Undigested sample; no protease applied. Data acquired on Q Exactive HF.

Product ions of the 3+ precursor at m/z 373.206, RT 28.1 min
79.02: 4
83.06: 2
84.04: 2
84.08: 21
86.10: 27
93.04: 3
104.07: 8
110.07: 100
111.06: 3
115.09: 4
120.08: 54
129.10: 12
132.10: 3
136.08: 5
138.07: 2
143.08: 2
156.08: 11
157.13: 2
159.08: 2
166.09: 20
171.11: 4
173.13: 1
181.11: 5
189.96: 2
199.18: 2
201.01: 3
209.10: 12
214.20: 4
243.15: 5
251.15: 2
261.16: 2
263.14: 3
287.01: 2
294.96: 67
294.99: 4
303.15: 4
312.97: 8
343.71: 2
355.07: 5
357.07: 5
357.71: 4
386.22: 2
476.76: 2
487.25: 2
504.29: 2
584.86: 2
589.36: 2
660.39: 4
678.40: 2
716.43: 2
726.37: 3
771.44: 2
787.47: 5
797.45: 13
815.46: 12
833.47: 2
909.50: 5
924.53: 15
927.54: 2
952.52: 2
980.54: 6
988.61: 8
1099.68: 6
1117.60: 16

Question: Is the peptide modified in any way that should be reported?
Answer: The answer is no.

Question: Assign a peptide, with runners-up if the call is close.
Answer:
  HAHRVLTHF - 99%

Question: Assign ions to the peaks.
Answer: 110.07 (H immonium), 120.08 (F immonium), 86.10 (L/I immonium), 166.09 (y1), 1117.60 (precursor), 924.53 (a8), 797.45 (b7-18), 209.10 (b2), 815.46 (b7), 980.54 (y8), 787.47 (a7), 181.11 (a2), 909.50 (y7), 357.71 (b6^2+), 303.15 (y2), 952.52 (b8), 476.76 (b8^2+)

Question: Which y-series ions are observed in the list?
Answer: y1, y2, y7 and y8.

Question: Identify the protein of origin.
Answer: Xaa-Arg dipeptidase (PM20D2, Q8IYS1, Homo sapiens), residues 57 to 65.